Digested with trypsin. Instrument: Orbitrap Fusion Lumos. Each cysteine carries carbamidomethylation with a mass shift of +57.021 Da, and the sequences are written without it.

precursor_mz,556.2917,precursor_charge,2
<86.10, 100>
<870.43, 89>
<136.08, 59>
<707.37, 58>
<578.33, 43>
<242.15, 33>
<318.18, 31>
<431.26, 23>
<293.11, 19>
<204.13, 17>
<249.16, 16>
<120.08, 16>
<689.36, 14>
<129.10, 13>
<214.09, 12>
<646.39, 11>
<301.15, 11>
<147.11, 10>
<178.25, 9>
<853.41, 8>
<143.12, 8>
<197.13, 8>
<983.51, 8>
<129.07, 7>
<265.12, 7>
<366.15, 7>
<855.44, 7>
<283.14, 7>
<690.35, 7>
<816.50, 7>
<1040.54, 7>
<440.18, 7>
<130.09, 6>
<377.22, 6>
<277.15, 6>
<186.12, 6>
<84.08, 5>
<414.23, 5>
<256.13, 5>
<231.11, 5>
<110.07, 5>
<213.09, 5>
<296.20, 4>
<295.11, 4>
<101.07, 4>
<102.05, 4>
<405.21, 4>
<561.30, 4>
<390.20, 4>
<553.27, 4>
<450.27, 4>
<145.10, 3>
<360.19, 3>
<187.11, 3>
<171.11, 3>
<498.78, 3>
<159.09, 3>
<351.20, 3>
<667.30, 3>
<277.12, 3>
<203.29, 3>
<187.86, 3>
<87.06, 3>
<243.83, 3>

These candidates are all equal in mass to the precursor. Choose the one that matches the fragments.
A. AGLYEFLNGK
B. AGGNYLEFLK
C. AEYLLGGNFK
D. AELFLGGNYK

Final answer: A, AGLYEFLNGK. Per candidate, the matched b and y ions number 12 for A, 4 for B, 3 for C and 2 for D.

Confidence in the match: near certain, 99%
Fragment assignments: 84.08 = imm. K-NH3 | 86.10 = imm. L/I | 87.06 = imm. N | 101.07 = a2 | 102.05 = imm. E | 120.08 = imm. F | 129.07 = b2 | 129.10 = y1-H2O | 130.09 = y1-NH3 | 136.08 = imm. Y | 143.12 = GL-CO internal | 147.11 = y1 | 171.11 = GL internal | 186.12 = y2-H2O | 187.11 = y2-NH3 | 204.13 = y2 | 242.15 = b3 | 249.16 = LY-CO internal | 265.12 = YE-CO internal | 277.12 = EF internal | 277.15 = LY internal | 293.11 = YE internal | 301.15 = y3-NH3 | 318.18 = y3 | 377.22 = a4 | 390.20 = EFL internal | 405.21 = b4 | 414.23 = y4-NH3 | 431.26 = y4 | 440.18 = YEF internal | 553.27 = LYEF internal | 561.30 = y5-NH3 | 578.33 = y5 | 689.36 = y6-H2O | 690.35 = y6-NH3 | 707.37 = y6 | 853.41 = y7-NH3 | 870.43 = y7 | 983.51 = y8 | 1040.54 = y9
Further peaks fit a co-eluting peptide: FM[Oxidation]AVPVVFGK, 2+, precursor 555.80. Ions: 295.11 = b2 | 351.20 = y3 | 366.15 = b3 | 450.27 = y4 | 646.39 = y6 | 816.50 = y8